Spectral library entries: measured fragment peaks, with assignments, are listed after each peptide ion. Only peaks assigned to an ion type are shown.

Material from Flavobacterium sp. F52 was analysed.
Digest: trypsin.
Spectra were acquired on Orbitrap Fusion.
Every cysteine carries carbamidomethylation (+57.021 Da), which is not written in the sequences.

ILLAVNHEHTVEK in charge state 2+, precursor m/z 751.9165
	1276.661 ... 1054 <y11+>
	1111.606 ... 2289 <b10-NH3+>
	993.471 ... 1115 <y8+>
	743.400 ... 8644 <parent-NH3++>
	742.910 ... 4970 <parent-H2O++>
	742.365 ... 843 <y6+>
	695.375 ... 6205 <y12++>
	686.865 ... 1054 <y12-NH3++>
	679.366 ... 3162 <b12++ M+1>
	678.861 ... 2289 <b12++>
	669.850 ... 1657 <b12-H2O++>
	638.836 ... 10000 <y11++>
	624.400 ... 1024 <b6+>
	613.323 ... 1325 <y5+>
	564.811 ... 2680 <b10++>
	555.808 ... 3254 <b10-H2O++>
	546.784 ... 1356 <y9++>
	497.236 ... 1115 <y8++>
	476.274 ... 5782 <y4+>
	458.259 ... 1325 <y4-H2O+>
	411.296 ... 5541 <b4+>
	397.283 ... 1385 <LLAV internal>
	340.264 ... 3706 <b3+>
	276.158 ... 3673 <y2+>
ID confidence: high

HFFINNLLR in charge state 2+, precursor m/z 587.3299
	1036.589 ... 4592 <y8+>
	889.521 ... 10000 <y7+>
	886.447 ... 226 <b7+>
	773.371 ... 427 <b6+>
	742.453 ... 3242 <y6+>
	725.429 ... 197 <y6-NH3+>
	629.371 ... 1809 <y5+>
	612.342 ... 288 <y5-NH3+>
	578.817 ... 1208 <parent-NH3++>
	578.321 ... 701 <parent-H2O++>
	545.284 ... 461 <b4+>
	515.329 ... 228 <y4+>
	489.242 ... 207 <FINN internal>
	432.202 ... 1101 <b3+>
	414.191 ... 1211 <b3-H2O+>
	401.286 ... 172 <y3+>
	387.186 ... 186 <b6++>
	375.202 ... 134 <FIN internal>
	342.178 ... 218 <INN internal>
	295.145 ... 253 <FF internal>
	285.134 ... 2991 <b2+>
	267.149 ... 137 <FF-CO internal>
	257.140 ... 1979 <a2+>
ID confidence: high

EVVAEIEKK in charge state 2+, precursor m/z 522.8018
	915.546 ... 533 <y8+>
	816.478 ... 6982 <y7+>
	717.414 ... 10000 <y6+>
	646.376 ... 4832 <y5+>
	517.333 ... 2281 <y4+>
	513.791 ... 3435 <parent-H2O++>
	510.259 ... 462 <b5-H2O+>
	413.236 ... 517 <VAEI internal>
	408.740 ... 1028 <y7++>
	404.250 ... 1237 <y3+>
	399.743 ... 302 <y7-H2O++>
	399.224 ... 291 <b4+>
	386.237 ... 456 <y3-H2O+>
	381.211 ... 484 <b4-H2O+>
	372.179 ... 324 <EIE internal>
	371.231 ... 1456 <a4+>
	359.211 ... 792 <y6++>
	310.177 ... 511 <b3-H2O+>
	300.153 ... 912 <VAE internal>
	275.209 ... 896 <y2+>
ID confidence: fairly high